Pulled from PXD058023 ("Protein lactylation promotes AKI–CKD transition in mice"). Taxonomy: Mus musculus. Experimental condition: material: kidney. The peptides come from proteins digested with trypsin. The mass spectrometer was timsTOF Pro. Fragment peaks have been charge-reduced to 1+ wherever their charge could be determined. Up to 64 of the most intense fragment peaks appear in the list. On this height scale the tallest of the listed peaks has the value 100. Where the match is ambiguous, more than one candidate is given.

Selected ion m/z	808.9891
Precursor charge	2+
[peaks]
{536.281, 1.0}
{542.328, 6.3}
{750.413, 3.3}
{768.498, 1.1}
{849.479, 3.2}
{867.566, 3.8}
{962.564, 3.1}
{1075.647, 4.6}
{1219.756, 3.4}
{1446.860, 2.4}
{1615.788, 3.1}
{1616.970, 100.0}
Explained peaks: 536.281: b5 | 542.328: y5 | 750.413: b6 | 768.498: y7 | 849.479: b7 | 867.566: y8 | 962.564: b8 | 1075.647: b9 | 1446.860: y12 | 1616.970: parent
Best match: AVEVHK[hydroxyisobutyryl]VLLPGLQK - 0.40